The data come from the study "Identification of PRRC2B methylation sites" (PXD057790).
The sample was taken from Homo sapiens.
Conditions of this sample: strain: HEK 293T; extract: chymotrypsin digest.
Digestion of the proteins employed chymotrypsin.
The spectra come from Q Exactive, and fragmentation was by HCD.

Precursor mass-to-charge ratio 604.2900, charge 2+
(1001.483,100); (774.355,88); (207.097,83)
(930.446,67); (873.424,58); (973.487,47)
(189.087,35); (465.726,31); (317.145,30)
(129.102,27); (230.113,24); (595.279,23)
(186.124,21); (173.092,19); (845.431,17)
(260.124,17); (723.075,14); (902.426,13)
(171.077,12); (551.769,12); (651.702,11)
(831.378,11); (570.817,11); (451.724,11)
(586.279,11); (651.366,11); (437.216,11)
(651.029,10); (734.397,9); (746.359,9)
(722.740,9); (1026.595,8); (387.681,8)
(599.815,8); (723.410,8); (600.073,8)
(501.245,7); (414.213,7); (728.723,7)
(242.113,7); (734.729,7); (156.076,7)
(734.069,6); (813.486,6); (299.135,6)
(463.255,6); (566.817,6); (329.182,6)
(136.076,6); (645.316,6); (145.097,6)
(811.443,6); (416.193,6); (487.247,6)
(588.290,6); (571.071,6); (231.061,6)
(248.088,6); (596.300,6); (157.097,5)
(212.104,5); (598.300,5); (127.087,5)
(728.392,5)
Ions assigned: b10+ (1001.483), b7+ (774.355), y2+ (207.097), b9+ (930.446), b8+ (873.424), a10+ (973.487), y2-H2O+ (189.087), b9++ (465.726), y4-H2O+ (317.145), internal VG-CO (129.102), internal GAT (230.113), precursor-H2O++ (595.279), internal AT (173.092), a8+ (845.431), y3-H2O+ (260.124), b11++ (551.769), b8++ (437.216), a7+ (746.359), b7++ (387.681), b10++ (501.245), internal VGAT (329.182), b6+ (645.316), internal AT-CO (145.097), b5+ (588.290), internal VG (157.097), internal GAT-H2O (212.104)
Hits:
1) LRC[+57.0215]TGGEVGATS (high)
Modified residues: carbamidomethylation on C3; Chemical formula: C47H82N16O19S; Calculated mass: 1206.5663 Da; Mass error: -0.7 ppm; Matched intensity: 70%; Cleavages seen: 7 of 11; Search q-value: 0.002; Precursor neutral mass: 1206.565 Da; Order taken from the database: L1-G5